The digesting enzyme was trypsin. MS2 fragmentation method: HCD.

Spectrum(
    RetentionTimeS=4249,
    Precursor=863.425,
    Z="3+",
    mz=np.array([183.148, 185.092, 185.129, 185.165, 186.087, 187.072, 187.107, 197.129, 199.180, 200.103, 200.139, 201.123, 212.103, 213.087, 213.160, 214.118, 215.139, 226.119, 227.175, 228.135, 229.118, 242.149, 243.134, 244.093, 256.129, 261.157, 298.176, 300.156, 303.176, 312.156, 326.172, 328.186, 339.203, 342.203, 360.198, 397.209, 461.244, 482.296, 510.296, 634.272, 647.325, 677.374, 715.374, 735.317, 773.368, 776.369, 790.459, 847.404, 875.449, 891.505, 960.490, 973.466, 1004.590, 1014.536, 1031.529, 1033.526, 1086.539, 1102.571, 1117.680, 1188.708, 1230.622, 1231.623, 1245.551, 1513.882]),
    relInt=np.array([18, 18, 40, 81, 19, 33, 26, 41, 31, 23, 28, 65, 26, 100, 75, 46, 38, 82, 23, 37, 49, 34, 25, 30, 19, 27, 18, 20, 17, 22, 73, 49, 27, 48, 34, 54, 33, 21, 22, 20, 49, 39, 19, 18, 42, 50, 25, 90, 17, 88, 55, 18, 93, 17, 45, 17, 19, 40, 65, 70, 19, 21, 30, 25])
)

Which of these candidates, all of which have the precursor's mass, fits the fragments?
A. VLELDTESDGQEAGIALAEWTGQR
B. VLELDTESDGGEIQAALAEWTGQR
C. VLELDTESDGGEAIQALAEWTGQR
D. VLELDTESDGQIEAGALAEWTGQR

B, that is, VLELDTESDGGEIQAALAEWTGQR. Matched ions (b and y): 10 for A, 13 for B, 11 for C and 10 for D.

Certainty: 99%
Ion assignments: {"y2": 303.176, "y3": 360.198, "y4": 461.244, "y5": 647.325, "y6": 776.369, "y7": 847.404, "y8": 960.490, "y9": 1031.529, "y10": 1102.571, "y11": 1230.622, "b2": 213.160, "b3": 342.203, "b12": 1245.551, "a2": 185.165, "internal GGE": 244.093, "internal GEI": 300.156, "y11 isotope": 1231.623}